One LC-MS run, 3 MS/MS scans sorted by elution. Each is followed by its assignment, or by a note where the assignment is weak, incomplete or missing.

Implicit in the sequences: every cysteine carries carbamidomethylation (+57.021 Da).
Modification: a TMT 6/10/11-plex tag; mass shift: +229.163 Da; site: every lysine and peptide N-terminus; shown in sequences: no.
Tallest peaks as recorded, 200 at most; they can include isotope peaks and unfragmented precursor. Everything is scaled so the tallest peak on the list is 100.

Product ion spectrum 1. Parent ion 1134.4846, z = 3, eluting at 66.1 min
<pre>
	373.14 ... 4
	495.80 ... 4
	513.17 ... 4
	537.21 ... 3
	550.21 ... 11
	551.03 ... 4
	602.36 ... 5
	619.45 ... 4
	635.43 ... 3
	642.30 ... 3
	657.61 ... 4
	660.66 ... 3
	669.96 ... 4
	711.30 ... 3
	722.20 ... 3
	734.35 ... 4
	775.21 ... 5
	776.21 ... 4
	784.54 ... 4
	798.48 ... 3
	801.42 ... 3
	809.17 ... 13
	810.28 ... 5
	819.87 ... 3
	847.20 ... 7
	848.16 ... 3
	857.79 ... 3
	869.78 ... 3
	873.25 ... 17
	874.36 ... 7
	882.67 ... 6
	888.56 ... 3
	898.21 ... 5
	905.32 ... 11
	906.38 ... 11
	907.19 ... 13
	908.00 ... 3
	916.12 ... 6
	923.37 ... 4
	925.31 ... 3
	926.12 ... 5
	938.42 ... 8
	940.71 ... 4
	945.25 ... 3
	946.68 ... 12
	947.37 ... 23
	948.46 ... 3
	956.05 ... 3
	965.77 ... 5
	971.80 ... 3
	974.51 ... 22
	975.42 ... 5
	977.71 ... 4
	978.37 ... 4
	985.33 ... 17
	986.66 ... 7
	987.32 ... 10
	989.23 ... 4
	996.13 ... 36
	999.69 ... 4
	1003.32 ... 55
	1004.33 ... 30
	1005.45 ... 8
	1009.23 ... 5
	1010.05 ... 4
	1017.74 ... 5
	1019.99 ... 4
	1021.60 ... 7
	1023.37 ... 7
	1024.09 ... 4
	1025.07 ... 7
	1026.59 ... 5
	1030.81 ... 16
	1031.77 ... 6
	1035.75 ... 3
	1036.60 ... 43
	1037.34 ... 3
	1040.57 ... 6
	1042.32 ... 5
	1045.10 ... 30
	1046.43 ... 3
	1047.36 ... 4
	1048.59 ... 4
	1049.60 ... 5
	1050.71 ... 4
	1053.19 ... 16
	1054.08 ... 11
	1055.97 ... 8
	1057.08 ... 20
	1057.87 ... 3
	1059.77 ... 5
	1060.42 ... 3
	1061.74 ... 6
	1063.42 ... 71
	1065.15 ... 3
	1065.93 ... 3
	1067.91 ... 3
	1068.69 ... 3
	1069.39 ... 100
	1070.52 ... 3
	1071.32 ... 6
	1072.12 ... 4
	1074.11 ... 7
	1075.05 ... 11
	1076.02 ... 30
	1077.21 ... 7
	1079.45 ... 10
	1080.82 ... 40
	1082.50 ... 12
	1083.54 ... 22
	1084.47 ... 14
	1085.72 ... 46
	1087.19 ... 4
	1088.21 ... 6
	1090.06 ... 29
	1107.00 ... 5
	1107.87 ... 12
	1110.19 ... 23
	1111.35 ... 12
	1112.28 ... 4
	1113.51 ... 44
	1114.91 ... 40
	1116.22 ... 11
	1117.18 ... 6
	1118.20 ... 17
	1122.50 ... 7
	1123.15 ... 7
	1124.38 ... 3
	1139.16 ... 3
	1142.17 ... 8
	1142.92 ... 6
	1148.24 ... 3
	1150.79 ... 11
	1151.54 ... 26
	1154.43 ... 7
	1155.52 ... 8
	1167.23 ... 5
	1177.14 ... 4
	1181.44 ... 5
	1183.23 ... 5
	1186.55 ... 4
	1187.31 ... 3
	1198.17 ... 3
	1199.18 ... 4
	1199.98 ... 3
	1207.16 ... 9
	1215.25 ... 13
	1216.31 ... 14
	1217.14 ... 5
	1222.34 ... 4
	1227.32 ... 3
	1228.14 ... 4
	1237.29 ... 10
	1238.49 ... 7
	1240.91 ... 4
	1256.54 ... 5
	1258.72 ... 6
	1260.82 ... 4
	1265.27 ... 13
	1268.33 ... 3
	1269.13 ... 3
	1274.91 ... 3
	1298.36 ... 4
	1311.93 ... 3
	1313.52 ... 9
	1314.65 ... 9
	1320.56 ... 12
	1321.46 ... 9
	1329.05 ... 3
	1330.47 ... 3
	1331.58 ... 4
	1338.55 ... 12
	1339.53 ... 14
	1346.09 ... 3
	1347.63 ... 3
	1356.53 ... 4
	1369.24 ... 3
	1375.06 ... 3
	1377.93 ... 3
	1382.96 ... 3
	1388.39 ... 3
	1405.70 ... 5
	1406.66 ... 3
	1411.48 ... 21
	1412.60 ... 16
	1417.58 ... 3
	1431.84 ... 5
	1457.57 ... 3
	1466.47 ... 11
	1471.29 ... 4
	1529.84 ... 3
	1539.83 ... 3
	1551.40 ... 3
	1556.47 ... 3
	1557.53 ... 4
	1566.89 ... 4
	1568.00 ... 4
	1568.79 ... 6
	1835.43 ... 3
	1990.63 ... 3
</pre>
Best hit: HGGS[+79.9663]PQPLATTPLS[+79.9663]QEPVNPPS[+79.9663]EAS[+79.9663]PTR
Estimated confidence: 30%
Runners-up: HGGS[+79.9663]PQPLATTPLS[+79.9663]QEPVNPPSEAS[+79.9663]PT[+79.9663]R [20%]; HGGS[+79.9663]PQPLATT[+79.9663]PLSQEPVNPPS[+79.9663]EAS[+79.9663]PTR [10%]; HGGS[+79.9663]PQPLATT[+79.9663]PLSQEPVNPPSEAS[+79.9663]PT[+79.9663]R [5%]; anything else [35%]
Ions assigned for the leading candidate:
513.17: y5-H3PO4+
550.21: b4-H3PO4+
551.03: b4-H3PO4+ isotope
642.30: y6-H3PO4+
809.17: y7-H3PO4+
810.28: y7-H3PO4+ isotope
873.25: b6+
874.36: b6+ isotope
906.38: y8-H3PO4+
907.19: y7+
908.00: y7+ isotope
947.37: b16-H3PO4++
996.13: b16++
1003.32: y9-H3PO4+
1083.54: b8+
1084.47: b8+ isotope
1154.43: b9+
1199.18: b21-H3PO4++
1215.25: y10+
1258.72: b11-H3PO4+
1265.27: y22++
1313.52: y12-H3PO4+
1314.65: y11+
1338.55: b11-H2O+
1339.53: b11-NH3+
1356.53: b11+
1411.48: y12+
1412.60: y12+ isotope
1466.47: b25-H3PO4++
1566.89: b13+
1568.00: b13+ isotope

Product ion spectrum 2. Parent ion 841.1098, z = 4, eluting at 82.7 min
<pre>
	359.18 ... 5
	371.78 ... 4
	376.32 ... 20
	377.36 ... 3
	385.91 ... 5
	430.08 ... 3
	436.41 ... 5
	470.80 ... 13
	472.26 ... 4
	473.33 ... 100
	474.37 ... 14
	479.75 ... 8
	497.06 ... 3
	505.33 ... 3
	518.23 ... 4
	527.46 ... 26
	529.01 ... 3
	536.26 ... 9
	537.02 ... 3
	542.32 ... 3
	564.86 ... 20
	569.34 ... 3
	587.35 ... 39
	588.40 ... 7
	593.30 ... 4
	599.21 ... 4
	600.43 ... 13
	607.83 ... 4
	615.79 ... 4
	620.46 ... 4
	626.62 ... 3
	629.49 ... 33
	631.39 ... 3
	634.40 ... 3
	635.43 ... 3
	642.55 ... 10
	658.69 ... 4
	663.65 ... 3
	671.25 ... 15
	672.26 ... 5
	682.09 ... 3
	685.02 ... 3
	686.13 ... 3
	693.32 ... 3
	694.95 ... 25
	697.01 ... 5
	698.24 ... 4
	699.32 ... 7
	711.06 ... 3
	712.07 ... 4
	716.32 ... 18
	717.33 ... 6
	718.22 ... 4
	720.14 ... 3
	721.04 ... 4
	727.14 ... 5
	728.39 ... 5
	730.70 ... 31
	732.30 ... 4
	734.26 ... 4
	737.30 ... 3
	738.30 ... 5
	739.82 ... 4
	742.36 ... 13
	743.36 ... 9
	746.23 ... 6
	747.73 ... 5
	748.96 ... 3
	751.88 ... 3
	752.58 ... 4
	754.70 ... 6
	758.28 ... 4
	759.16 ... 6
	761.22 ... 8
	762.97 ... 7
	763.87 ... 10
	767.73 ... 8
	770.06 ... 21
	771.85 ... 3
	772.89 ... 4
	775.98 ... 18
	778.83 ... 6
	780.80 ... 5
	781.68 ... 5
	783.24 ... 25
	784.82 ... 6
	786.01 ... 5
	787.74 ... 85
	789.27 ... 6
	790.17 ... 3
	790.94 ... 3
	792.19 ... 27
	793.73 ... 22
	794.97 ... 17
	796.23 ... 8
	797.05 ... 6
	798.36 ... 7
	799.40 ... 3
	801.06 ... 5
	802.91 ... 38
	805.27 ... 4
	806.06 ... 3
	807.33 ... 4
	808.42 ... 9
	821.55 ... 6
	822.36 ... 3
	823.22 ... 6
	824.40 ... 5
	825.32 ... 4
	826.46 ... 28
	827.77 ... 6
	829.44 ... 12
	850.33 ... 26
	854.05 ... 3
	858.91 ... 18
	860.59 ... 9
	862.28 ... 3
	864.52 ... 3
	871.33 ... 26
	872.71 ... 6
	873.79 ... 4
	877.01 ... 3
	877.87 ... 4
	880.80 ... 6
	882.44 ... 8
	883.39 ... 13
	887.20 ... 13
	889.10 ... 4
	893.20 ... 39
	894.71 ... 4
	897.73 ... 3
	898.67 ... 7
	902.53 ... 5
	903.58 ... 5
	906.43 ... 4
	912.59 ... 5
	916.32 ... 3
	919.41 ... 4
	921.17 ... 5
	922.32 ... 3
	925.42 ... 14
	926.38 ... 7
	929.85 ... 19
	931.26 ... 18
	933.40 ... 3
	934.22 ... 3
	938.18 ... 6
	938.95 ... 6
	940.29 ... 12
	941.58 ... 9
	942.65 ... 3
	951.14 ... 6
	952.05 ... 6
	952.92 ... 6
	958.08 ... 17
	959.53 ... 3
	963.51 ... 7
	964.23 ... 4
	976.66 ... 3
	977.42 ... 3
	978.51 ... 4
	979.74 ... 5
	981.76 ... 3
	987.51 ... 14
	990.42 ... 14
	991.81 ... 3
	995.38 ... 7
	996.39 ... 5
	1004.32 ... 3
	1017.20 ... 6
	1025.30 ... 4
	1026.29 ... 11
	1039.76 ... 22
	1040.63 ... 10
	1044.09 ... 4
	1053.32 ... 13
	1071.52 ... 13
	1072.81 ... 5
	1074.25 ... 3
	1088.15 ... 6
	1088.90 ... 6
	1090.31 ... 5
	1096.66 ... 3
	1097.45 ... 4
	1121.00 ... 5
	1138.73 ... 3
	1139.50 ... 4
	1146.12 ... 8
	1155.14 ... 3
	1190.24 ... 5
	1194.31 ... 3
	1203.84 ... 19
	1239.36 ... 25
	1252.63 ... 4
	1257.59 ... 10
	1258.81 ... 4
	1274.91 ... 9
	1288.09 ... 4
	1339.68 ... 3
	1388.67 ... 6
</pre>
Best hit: EAGIAAESLGEMAES[+79.9663]S[+79.9663]GVS[+79.9663]EEAAENPK
Estimated confidence: 95%
Modified residues: phosphorylation on S15, phosphorylation on S16 and phosphorylation on S19
Elemental formula: C124[13C]8H218N31[15N]2O60P3S
Calculated mass: 3360.4164 Da
Protein's organism: Homo sapiens
Residues the ladder does not order: E1-I4, S8-L9, G10-E11, S15-G17, V18-A22
Ions assigned:
376.32: y1+
377.36: y1+ isotope
473.33: y2+
474.37: y2+ isotope
587.35: y3+
588.40: y3+ isotope
600.43: b4+
629.49: b11++
716.32: y4+
717.33: y4+ isotope
730.70: b13++
742.36: b6+
787.74: y5+
829.44: b15-H3PO4++
871.33: b7+
887.20: y13++
941.58: b17-H3PO4++
987.51: y7+ or y15++
990.42: b17++
1071.52: b9+
1146.12: y18++
1257.59: b11+
1388.67: b12+

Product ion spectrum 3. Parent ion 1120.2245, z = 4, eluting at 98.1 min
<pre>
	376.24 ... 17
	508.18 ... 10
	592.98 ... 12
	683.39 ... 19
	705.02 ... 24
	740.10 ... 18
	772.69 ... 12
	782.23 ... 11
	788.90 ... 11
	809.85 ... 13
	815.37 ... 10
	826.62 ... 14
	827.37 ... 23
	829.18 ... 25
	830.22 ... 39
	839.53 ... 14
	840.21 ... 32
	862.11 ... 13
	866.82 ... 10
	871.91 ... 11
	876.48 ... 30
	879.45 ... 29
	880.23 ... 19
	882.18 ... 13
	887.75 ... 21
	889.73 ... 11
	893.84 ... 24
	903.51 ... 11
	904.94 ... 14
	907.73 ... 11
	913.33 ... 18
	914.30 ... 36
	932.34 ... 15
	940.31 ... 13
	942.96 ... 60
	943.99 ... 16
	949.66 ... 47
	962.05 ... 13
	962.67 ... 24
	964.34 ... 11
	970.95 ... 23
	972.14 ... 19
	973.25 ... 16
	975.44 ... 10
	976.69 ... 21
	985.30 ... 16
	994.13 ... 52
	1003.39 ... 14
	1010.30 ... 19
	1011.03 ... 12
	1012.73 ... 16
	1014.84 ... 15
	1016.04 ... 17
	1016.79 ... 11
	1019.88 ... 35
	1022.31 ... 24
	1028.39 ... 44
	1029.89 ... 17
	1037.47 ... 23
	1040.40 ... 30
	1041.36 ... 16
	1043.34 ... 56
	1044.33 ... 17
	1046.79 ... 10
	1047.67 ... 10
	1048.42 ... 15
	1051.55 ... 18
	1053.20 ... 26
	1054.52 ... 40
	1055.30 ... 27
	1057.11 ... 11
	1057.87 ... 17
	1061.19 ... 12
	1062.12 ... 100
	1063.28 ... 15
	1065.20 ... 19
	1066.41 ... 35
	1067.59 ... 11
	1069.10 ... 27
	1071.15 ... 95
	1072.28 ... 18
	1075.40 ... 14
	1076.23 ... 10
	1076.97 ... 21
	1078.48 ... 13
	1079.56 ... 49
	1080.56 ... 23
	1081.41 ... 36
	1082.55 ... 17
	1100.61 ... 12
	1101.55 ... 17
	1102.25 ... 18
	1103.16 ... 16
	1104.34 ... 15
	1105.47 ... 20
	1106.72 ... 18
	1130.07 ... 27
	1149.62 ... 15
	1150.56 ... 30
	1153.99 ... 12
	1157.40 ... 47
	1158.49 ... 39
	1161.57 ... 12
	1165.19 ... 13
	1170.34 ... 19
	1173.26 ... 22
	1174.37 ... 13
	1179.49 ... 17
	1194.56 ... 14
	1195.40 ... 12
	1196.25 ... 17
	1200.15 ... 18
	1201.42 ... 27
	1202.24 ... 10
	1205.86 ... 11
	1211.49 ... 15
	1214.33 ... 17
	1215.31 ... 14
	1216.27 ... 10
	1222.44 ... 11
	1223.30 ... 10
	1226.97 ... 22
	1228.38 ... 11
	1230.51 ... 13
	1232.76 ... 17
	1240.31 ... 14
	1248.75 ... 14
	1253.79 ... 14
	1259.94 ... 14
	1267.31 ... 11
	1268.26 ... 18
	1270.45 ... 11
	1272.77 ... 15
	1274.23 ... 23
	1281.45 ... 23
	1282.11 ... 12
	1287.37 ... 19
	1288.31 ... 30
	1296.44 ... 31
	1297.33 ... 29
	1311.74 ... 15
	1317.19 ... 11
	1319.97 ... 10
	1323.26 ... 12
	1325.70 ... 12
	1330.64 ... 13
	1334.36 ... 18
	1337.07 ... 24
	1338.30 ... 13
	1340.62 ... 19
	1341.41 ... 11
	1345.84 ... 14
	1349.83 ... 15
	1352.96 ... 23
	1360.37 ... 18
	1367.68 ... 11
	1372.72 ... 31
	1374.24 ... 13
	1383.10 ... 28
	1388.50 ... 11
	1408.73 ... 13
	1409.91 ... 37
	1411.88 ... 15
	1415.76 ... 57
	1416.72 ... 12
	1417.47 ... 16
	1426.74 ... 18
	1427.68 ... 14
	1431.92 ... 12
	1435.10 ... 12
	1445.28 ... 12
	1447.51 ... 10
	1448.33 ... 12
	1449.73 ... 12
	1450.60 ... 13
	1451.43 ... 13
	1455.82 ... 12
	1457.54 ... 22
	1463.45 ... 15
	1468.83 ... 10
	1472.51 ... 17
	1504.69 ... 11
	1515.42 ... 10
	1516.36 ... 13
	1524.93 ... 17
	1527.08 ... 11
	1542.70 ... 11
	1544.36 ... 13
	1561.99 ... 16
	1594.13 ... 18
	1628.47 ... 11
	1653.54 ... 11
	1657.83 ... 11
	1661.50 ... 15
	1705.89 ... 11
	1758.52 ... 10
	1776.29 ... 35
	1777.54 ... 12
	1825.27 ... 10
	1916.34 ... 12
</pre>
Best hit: LGLGIDEDDPTADDTSAAVTEEM[+15.9949]PPLEGDDDTS[+79.9663]RMEEVD via the M+2 peak
Estimated confidence: 60%
Runners-up: LGLGIDEDDPTADDTSAAVTEEM[+15.9949]PPLEGDDDT[+79.9663]SRMEEVD via the M+2 peak [15%]; LGLGIDEDDPTADDTSAAVTEEMPPLEGDDDTS[+79.9663]RM[+15.9949]EEVD via the M+2 peak [10%]; anything else [15%]
Ions assigned for the leading candidate:
683.39: b5+
942.96: y16++
994.13: b18++
1043.34: b19++
1157.40: b9+
1158.49: b9+ isotope
1296.44: b23++
1426.74: b12+
1427.68: b12+ isotope

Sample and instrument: Organism(s): Homo sapiens. The study examines how short (3 h) amino acid withdrawal remodels the phosphoproteome of cytosolic and nuclear fractions of HEK293T cells. Fractionated samples from fed and starved cells were combined by TMT labelling, enriched for phosphopeptides and split into high-pH fractions. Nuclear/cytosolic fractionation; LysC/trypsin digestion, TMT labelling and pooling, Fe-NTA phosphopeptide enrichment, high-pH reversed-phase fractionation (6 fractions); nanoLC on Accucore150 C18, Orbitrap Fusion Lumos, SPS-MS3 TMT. Recorded for this sample: strain: HEK293T; material: cells; extract: phosphopeptide enrichment (Fe-NTA); fraction: 2. Proteins were proteolysed with trypsin. Acquisition details: instrument Orbitrap Fusion Lumos, fragmentation CID. MS2 resolution: low (0.5 m/z tolerance).